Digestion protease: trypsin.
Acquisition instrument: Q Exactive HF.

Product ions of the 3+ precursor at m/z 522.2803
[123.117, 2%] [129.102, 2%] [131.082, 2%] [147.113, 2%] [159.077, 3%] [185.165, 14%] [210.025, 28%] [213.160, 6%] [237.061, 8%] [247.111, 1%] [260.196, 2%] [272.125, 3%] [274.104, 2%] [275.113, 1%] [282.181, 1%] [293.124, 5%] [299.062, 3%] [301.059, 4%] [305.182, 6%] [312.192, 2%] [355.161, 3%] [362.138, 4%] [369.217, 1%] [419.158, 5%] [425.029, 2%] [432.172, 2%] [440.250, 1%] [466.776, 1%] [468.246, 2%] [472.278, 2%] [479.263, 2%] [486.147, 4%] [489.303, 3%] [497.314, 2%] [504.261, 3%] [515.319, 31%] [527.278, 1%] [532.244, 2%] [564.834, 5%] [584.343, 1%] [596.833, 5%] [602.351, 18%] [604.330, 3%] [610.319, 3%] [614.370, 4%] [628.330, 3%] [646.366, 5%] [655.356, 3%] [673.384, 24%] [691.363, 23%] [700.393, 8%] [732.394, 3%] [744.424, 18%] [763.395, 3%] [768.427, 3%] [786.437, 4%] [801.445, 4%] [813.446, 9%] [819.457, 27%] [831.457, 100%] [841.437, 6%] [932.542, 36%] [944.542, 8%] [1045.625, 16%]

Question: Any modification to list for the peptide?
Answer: Yes. Reportable: oxidation on M5.

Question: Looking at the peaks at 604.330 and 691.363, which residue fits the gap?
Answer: For a gap of 87.033, the match is serine (S), with residue mass 87.032.

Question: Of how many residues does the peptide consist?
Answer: Residues: 14.

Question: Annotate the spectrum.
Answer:
ion	m/z
y1 +K	147.113
y2 +L	260.196
y4 +QT	489.303
y5 +D	604.330
y6 +S	691.363
y7 +K	819.457
y8 +L	932.542
y8++	466.776
y9 +I	1045.625
y10++ +M(ox)	596.833
y11++ +V	646.366
y13++ +GD	732.394
b2 +TG	159.077
b3 +D	274.104
y1-H2O	129.102
y4-NH3	472.278
y7-H2O	801.445
y10-CH4SO++	564.834
y11-CH4SO++	614.370
y13-CH4SO++	700.393
b4-H2O	355.161
a2	131.082
GDV internal	272.125
DVM(ox) internal	362.138
GDVM(ox) internal	419.158
SDQT internal	432.172

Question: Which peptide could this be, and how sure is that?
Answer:
- TGDVM(ox)ILKSDQTLK [high]
Probably co-isolated: VLSAASPLTGK (2+, m/z 522.31): b2 213.160, y3 305.182, y5 515.319, y6 602.351, y7 673.384, y8 744.424, y9 831.457, y10 944.542